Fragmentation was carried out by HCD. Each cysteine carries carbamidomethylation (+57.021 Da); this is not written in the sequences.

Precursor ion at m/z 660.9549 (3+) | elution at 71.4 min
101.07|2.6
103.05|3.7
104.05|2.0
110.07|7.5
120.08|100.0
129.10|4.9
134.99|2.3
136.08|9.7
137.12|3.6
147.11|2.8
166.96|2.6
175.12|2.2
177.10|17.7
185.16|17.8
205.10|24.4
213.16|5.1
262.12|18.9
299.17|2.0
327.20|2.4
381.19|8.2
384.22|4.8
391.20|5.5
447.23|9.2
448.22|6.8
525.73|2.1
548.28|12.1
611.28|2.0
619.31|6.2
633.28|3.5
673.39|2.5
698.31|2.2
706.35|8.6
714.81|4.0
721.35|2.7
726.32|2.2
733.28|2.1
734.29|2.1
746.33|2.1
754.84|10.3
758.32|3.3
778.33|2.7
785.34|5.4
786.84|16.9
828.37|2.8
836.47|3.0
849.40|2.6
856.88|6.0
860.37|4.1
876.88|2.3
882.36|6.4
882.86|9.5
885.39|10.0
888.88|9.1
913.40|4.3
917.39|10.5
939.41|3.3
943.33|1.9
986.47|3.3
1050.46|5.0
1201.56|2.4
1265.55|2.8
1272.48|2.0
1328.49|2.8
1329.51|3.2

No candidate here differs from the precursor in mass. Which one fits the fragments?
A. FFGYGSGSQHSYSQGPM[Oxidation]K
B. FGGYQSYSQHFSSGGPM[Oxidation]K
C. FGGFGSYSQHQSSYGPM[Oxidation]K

Answer: C, FGGFGSYSQHQSSYGPM[Oxidation]K. Totals of matched b and y ions: 9 for A, 9 for B and 19 for C.

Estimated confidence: confident
Interpreted peaks: imm F 120.08; b2 205.10; b3 262.12; a2 177.10; y14++ 786.84; y17++ 917.39; y14-CH4SO++ 754.84; y17-CH4SO++ 885.39; imm Y 136.08; y16++ 888.88; imm H 110.07; y4 448.22; y16-CH4SO++ 856.88; y3 391.20; y7 785.34; y9 1050.46; y1-H2O 129.10; y4-CH4SO 384.22; y8 913.40; y15++ 860.37; y12++ 714.81; y11++ 633.28; y13++ 758.32; y9-CH4SO 986.47; y15-CH4SO++ 828.37; y1 147.11; y11 1265.55; y14-NH3++ 778.33; y7-CH4SO 721.35; imm Q 101.07; y11-CH4SO 1201.56; y3-CH4SO 327.20; y6 698.31; y13-CH4SO++ 726.32; y9++ 525.73; y5 611.28; imm M 104.05